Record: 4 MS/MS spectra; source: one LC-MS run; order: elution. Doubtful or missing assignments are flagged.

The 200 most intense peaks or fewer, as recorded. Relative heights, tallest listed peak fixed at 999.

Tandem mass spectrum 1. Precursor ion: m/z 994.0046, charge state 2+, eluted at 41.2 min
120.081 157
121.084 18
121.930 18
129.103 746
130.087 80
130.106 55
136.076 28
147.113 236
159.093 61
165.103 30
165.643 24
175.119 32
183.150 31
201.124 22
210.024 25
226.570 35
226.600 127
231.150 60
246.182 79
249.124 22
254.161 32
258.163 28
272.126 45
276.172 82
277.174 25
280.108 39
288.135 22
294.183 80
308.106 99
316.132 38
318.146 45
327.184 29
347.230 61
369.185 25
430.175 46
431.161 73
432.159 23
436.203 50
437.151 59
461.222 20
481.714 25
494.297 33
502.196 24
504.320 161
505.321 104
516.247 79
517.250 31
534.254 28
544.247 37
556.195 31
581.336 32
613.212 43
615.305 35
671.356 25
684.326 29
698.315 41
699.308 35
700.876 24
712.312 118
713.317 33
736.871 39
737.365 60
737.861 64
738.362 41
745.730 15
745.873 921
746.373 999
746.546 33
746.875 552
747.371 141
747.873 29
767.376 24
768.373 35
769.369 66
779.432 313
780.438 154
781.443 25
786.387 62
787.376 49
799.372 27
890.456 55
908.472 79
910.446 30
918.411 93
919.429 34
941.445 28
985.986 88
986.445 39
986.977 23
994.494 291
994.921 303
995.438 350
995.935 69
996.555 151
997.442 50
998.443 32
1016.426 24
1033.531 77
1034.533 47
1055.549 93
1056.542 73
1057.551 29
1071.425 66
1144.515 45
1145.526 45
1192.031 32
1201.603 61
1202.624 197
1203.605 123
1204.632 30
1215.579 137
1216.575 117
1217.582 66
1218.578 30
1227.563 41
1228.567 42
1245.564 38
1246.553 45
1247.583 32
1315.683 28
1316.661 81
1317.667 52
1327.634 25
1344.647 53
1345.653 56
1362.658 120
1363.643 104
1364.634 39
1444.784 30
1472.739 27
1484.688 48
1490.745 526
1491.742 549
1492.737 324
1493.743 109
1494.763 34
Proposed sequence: WQDIKNPGSVNQ(+0.98)DPIFK [very low, 30%] / WQDIKN(+0.98)PGSVNQDPIFK [very low, 15%] / WQ(+0.98)DIKNPGSVNQDPIFK [very low, 10%]
Localization is not certain.
Measured neutral mass: 1985.995 Da
Assignments, assuming the first:
  120.08 Imm-F
  121.08 Imm-F 13C
  129.10 y1-H2O
  130.09 y1-NH3
  130.11 y1-H2O 13C
  147.11 y1
  159.09 Imm-W
  276.17 y2-H2O
  277.17 y2-H2O 13C
  294.18 y2
  430.18 b3
  504.32 y4
  505.32 y4 13C
  671.36 b5
  767.38 b6-H2O
  768.37 b6-NH3
  779.43 y14^2
  1202.62 y11
  1316.66 y12
  1317.67 y12 13C

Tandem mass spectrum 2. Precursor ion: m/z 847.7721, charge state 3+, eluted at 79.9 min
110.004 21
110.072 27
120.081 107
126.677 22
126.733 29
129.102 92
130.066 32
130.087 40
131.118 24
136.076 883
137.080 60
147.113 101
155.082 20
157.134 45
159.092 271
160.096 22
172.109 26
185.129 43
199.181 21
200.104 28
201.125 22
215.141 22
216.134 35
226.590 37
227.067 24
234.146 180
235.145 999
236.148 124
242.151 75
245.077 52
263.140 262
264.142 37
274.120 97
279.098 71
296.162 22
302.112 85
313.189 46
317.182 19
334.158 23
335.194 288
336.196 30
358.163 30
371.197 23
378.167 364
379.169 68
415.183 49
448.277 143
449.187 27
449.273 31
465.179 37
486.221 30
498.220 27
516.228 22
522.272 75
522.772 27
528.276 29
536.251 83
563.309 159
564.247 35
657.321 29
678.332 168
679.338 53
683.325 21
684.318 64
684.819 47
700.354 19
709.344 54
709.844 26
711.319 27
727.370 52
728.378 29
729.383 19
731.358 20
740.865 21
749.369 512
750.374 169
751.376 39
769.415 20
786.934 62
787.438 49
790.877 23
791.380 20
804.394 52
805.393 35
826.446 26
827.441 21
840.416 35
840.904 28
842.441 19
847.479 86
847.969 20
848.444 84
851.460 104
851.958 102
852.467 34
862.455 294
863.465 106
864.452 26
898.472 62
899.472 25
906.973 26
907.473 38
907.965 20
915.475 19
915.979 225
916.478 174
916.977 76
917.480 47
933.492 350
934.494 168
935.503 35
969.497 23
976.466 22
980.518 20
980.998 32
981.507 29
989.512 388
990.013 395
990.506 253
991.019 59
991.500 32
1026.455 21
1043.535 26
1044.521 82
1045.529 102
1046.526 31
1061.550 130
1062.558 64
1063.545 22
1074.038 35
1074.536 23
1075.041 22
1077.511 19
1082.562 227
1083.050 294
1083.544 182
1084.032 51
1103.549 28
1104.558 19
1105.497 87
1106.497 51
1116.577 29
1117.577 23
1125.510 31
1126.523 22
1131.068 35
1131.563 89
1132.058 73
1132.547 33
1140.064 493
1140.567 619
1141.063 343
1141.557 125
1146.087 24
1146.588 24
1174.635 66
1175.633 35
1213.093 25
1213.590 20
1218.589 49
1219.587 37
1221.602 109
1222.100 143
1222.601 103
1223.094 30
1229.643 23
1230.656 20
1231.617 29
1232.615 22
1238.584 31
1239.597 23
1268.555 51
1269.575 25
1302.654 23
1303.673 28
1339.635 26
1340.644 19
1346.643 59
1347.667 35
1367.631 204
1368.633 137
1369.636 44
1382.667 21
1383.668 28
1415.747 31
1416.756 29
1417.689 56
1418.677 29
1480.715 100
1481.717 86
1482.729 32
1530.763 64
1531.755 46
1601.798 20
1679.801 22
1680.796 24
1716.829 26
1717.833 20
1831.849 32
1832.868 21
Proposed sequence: no confident match
Measured neutral mass: 2540.294 Da

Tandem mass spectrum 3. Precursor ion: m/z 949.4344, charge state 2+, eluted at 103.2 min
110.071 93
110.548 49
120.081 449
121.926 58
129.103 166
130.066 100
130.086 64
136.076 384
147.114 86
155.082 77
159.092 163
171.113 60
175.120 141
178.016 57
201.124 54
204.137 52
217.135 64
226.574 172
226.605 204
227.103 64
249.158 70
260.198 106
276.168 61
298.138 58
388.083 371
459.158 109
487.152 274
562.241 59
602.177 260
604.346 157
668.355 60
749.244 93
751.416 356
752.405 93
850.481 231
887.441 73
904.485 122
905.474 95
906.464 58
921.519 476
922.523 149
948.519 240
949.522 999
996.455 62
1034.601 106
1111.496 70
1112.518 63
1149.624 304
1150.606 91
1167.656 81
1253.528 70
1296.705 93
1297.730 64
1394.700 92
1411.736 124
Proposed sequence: C(+39.99)DEVDFDIAVFTNLTR [medium, 70%]
Measured neutral mass: 1896.854 Da
Assignments:
  120.08 Imm-F
  171.11 internal-AV
  175.12 y1
  276.17 y2
  388.08 b3
  459.16 a4
  487.15 b4
  602.18 b5
  604.35 y5
  749.24 b6
  751.42 y6
  850.48 y7
  904.49 y8-NH3
  921.52 y8
  922.52 y8 13C
  1034.60 y9
  1149.62 y10
  1296.71 y11
  1394.70 y12-NH3
  1411.74 y12

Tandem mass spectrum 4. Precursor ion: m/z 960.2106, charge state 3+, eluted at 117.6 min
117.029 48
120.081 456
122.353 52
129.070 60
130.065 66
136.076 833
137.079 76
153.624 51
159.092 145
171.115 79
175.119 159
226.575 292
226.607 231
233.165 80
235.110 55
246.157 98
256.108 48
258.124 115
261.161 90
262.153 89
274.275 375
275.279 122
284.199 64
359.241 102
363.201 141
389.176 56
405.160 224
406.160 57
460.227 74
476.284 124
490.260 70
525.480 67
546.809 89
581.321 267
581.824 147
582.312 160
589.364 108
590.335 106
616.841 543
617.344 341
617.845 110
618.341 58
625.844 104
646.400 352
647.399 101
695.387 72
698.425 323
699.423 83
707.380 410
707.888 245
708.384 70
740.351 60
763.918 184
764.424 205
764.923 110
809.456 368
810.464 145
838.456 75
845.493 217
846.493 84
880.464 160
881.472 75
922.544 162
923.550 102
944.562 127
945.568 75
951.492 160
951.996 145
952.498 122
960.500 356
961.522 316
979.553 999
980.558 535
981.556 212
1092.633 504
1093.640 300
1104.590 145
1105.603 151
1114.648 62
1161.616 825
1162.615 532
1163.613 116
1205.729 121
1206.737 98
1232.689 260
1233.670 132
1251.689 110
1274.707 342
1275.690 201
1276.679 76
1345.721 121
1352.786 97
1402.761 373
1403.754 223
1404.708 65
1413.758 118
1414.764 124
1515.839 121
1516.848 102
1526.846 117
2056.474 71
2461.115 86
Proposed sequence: (+27.99)-M(+15.99)ILEHVLVLSAYLFLIGLYGLITSR [very low, 30%]
Measured neutral mass: 2877.610 Da
Assignments:
  120.08 Imm-F
  136.08 Imm-Y
  137.08 Imm-Y 13C
  171.12 internal-IG
  175.12 y1
  233.17 internal-LF-CO
  235.11 internal-AY
  261.16 internal-LF
  262.15 y2
  284.20 internal-LIG
  363.20 y3
  476.28 y4
  490.26 b8^2
  546.81 b9^2
  581.32 b10-H2O^2
  581.82 b10-H2O^2 13C
  589.36 y5
  590.34 b10^2
  616.84 b11-H2O^2
  617.34 b11-H2O^2 13C
  617.85 b11-H2O^2 13C2
  618.34 b11-H2O^2 13C3
  625.84 b11^2
  646.40 y6
  647.40 y6 13C
  707.38 b12^2
  707.89 b12^2 13C
  708.38 b12^2 13C2
  763.92 b13^2
  764.42 b13^2 13C
  764.92 b13^2 13C2
  809.46 y7
  810.46 y7 13C
  880.46 b7
  881.47 b7 13C
  922.54 y8
  923.55 y8 13C
  979.55 y9
  980.56 y9 13C
  981.56 y9 13C2
  1092.63 b9
  1093.64 b9 13C
  1161.62 b10-H2O
  1162.62 b10-H2O 13C
  1163.61 b10-H2O 13C2
  1205.73 y11
  1206.74 y11 13C
  1232.69 b11-H2O
  1352.79 y12
  1413.76 b12
  1414.76 b12 13C
  1526.85 b13

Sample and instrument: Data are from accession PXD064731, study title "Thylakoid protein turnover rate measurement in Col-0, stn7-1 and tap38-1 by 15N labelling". The biological material was derived from Arabidopsis thaliana. Thylakoid proteins reduced (TCEP), alkylated (iodoacetamide), trypsin in-solution digest, C18 desalting; nano-LC (Ultimate 3000, PepMap C18) on Orbitrap Exploris 240 with a long acetonitrile gradient; 15N metabolic labelling for turnover. Conditions of this sample: strain: Col-0; genotype: wild type; treatment: 15N metabolic labelling. The protease used was trypsin. Instrument: Orbitrap Exploris 240 (fragmentation by HCD).